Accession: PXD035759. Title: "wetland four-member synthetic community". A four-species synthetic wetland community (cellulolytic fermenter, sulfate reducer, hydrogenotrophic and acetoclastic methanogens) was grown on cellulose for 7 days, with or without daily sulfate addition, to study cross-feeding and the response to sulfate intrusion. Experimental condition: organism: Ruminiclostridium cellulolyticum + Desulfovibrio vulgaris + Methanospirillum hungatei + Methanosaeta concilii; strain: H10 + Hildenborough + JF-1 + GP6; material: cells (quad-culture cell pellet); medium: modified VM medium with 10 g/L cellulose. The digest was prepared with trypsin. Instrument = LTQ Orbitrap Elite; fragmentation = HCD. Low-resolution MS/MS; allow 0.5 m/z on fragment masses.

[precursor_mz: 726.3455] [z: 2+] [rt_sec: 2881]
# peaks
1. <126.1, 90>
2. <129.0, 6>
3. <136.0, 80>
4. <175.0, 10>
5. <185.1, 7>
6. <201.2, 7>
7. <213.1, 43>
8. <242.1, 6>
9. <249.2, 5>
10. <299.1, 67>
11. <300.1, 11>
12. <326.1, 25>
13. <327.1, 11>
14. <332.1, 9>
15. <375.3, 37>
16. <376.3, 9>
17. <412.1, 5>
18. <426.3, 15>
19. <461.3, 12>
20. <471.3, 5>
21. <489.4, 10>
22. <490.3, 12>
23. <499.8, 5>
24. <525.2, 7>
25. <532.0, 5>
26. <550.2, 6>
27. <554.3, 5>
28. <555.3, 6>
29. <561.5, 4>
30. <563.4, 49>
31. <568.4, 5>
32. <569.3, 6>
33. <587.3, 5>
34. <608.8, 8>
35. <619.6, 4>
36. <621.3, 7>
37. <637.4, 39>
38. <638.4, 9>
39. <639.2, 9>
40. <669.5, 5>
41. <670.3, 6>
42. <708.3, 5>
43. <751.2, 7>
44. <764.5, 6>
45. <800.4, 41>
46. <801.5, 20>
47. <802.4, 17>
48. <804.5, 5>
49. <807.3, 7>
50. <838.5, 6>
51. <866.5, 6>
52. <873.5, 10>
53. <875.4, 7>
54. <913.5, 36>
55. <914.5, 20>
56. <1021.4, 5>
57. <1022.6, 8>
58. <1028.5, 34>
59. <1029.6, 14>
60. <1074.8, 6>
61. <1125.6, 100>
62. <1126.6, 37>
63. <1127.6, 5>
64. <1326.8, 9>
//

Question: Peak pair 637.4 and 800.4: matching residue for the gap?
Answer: The distance between the peaks is 163.0, which fits the residue mass of tyrosine (Y), 163.1.

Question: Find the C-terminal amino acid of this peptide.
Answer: Arginine, symbol R.

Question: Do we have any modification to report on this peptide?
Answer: Negative.

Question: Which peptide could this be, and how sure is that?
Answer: YYPDLYFDSIR [0.99]

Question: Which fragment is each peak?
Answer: 175.0 (y1) | 299.1 (a2) | 375.3 (y3) | 376.3 (y3 M+1) | 490.3 (y4) | 554.3 (y9-H2O^2+) | 563.4 (y9^2+) | 637.4 (y5) | 638.4 (y5 M+1) | 800.4 (y6) | 801.5 (y6 M+1) | 913.5 (y7) | 914.5 (y7 M+1) | 1028.5 (y8) | 1029.6 (y8 M+1) | 1125.6 (y9) | 1126.6 (y9 M+1)

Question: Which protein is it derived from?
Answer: HAD superfamily (Subfamily IIIA) phosphatase, TIGR01668 (Ccel_0662, B8I7B8, Ruminiclostridium cellulolyticum), residues 5 to 15.

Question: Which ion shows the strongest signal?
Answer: m/z 1125.6 is identified as y9, representing the last 9 residues (PDLYFDSIR), charge 1+.

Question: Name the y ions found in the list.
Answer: y1, y3, y4, y5, y6, y7, y8 and y9.

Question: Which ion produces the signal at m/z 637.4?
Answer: m/z 637.4, ion y5, the last 5 residues (FDSIR), charge 1+.